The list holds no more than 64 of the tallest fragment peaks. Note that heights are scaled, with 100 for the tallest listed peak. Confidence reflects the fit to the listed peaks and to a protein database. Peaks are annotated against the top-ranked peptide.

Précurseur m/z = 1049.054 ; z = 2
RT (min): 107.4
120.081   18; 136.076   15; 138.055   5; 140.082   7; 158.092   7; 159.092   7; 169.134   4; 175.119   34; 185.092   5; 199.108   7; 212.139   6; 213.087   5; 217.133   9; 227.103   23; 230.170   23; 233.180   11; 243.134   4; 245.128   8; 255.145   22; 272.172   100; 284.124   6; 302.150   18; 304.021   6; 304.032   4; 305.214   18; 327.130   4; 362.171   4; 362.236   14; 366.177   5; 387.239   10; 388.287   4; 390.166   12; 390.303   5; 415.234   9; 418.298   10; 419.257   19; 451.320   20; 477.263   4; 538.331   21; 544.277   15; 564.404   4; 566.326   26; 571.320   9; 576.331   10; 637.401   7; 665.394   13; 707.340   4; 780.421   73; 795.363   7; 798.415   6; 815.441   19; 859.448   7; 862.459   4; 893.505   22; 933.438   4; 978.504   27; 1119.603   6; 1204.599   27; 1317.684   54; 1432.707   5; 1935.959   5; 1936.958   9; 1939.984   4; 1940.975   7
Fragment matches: y1 = 175.119, y2 = 272.172, y5 = 571.320, y7 = 815.441, y8 = 978.504, y10 = 1204.599, y11 = 1317.684, y12 = 1432.707, b1 = 362.236, b2 = 419.257, b3 = 566.326, b4 = 665.394, b5 = 780.421, b6 = 893.505, b8 = 1119.603, y1-17 = 158.092, y2-17 = 255.145, y7-17 = 798.415, a3 = 538.331, a4 = 637.401, internal-PE-28 = 199.108, internal-PF-28 = 217.133, internal-PE = 227.103, internal-LE = 243.134, internal-PF = 245.128, internal-PFG = 302.150, internal-FVD = 362.171, internal-PEY = 390.166, internal-PFGL = 415.234, internal-PFGLE = 544.277, imm. F = 120.081, imm. Y = 136.076, whole tag = 305.214
Candidates, best first:
1) (tmtpro)-GGFVDLPEYPFGLEPR (secure, 99%)
Calculated mass: 2096.0903 Da | Explained intensity: 76% | Protein match: S-methylmethionine--homocysteine S-methyltransferase BHMT2 (Bhmt2, Q68FT5) | Residues: 250-265 | Measured neutral mass: 2096.093 Da | Residues the ladder does not order: P7-E8, P10-F11, G12-E14

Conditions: The sample analysed here came from Rattus norvegicus. The sample: strain: Wistar (RjHan:WI), male; material: liver; fraction: 2. Proteins were subjected to digestion with trypsin. Note that the data were acquired on Q Exactive HF with HCD fragmentation.